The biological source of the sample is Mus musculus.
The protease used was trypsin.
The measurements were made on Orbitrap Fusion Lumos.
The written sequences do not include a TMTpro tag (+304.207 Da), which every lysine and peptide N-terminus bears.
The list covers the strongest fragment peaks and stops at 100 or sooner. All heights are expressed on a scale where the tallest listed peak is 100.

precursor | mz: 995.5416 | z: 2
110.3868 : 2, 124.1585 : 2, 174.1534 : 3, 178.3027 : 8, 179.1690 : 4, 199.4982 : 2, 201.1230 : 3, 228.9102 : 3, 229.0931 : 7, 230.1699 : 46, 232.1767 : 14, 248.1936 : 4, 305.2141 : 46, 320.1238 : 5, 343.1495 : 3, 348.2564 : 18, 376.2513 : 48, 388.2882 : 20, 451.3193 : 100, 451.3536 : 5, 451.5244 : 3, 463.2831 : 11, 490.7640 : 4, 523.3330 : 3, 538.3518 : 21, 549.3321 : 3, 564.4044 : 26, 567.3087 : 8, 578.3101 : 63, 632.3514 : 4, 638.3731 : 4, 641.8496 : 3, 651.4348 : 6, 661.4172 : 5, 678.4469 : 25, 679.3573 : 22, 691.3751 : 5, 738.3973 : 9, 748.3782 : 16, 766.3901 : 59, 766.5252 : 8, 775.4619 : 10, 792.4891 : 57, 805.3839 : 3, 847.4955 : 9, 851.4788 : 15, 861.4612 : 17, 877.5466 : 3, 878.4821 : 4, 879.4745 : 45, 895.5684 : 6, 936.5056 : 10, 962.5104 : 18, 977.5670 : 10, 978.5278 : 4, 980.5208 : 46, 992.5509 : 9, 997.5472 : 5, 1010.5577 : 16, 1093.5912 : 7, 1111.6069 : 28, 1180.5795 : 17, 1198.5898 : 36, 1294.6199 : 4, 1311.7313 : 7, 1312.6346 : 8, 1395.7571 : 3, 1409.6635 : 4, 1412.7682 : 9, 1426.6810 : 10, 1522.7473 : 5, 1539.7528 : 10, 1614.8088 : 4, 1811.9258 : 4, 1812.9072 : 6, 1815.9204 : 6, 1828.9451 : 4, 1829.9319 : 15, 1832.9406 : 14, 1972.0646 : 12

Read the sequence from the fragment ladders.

For the precursor at m/z 995.5416 in charge state 2+, the neutral mass is 1989.069 Da.

y ions in order from the C-terminus, measured from water plus a proton (19.018):
y1 451.3193: +432.3015 = K(+304.21)
y2 564.4044: +113.0851 = L/I
y3 678.4469: +114.0425 = N
y4 792.4891: +114.0422 = N
y ion 1010.5577: +218.0686 = perhaps A + M(+15.99), or M + S (order unknown)
y ion 1111.6069: +101.0492 = T
y ion 1311.7313: +200.1244 = perhaps L/I + S, or T + V (order unknown)
y ion 1412.7682: +101.0369 = T
Subtracting the last y ion from MH+: 577.31 = perhaps S + W, after taking off the terminal +304.21 (order unknown)

Take a proton (1.007) as the start and read the b series from the N-terminus:
b1 376.2513: +375.2440 = A with the terminal +304.21
b2 463.2831: +87.0318 = S
b3 578.3101: +115.0270 = D
b4 679.3573: +101.0472 = T
b5 766.3901: +87.0328 = S
b6 879.4745: +113.0844 = L/I
b7 980.5208: +101.0463 = T
b ion 1198.5898: +218.0690 = perhaps A + M(+15.99), or M + S (order unknown)
b ion 1312.6346: +114.0448 = N
b ion 1426.6810: +114.0464 = N
b ion 1539.7528: +113.0718 = L/I
Whole peptide (MH+, less water) minus the last b ion: 432.31 = K(+304.21)

That gives ASDTSLT{218.0690}NNLK; these steps do not settle the rest. L is written for L/I.

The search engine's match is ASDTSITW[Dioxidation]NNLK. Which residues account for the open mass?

Gap 218.0690 -> W[Dioxidation] (218.069)
Whole peptide: calculated 1989.066 Da, measured 1989.069.

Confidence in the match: very likely
Assignments:
201.12 int. SI
229.09 int. NN
305.21 cleaved tag
320.12 int. TW[Dioxidation]
348.26 a1
376.25 b1
451.32 y1
463.28 b2
564.40 y2
578.31 b3
661.42 y3-NH3
678.45 y3
679.36 b4
738.40 a5
748.38 b5-H2O
766.39 b5
775.46 y4-NH3
792.49 y4
851.48 a6
861.46 b6-H2O
879.47 b6
962.51 b7-H2O
980.52 b7
1010.56 y5
1093.59 y6-H2O
1111.61 y6
1180.58 b8-H2O
1198.59 b8
1294.62 b9-H2O
1311.73 y8
1312.63 b9
1412.77 y9
1426.68 b10
1539.75 b11